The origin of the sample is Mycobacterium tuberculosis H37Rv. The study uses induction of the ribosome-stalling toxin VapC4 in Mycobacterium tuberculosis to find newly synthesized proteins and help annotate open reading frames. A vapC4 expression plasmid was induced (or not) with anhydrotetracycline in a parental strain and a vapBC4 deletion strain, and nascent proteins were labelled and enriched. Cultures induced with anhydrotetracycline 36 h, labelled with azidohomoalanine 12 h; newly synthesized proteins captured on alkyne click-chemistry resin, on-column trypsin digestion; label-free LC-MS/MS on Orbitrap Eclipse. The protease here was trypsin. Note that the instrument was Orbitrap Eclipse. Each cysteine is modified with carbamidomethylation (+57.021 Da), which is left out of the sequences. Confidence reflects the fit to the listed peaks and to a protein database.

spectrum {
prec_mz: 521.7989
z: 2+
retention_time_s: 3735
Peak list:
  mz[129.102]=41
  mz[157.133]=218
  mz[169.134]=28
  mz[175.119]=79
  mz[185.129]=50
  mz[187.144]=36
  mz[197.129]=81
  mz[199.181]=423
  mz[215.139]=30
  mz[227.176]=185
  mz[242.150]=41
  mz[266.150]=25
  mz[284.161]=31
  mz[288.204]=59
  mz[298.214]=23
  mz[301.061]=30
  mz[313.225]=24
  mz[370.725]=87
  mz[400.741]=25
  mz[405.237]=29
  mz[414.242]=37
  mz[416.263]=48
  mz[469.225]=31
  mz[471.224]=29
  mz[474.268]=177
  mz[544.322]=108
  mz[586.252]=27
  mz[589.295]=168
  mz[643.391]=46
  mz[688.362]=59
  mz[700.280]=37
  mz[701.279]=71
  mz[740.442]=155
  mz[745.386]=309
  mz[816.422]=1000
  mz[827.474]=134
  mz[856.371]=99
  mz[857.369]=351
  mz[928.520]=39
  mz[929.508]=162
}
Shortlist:
- ILAGVDGEIR | 0.99
Chemical formula: C45H79N13O15; Monoisotopic mass: 1041.5819 Da; Source protein: Conserved protein (Rv1780, O53931); Protein's organism: Mycobacterium tuberculosis; Stretches of unproven order: G7-E8
Identified fragments: 175.12 -> y(1); 288.20 -> y(2); 474.27 -> y(4); 589.30 -> y(5); 688.36 -> y(6); 745.39 -> y(7); 816.42 -> y(8); 929.51 -> y(9); 227.18 -> b(2); 298.21 -> b(3); 199.18 -> a(2); 157.13 -> internal LA-CO; 185.13 -> internal LA; 242.15 -> internal LAG
Likely also present: LTSPVQGLAR (2+, m/z 521.31): 215.14 -> b(2); 416.26 -> y(4); 544.32 -> y(5); 643.39 -> y(6); 740.44 -> y(7); 827.47 -> y(8); 928.52 -> y(9)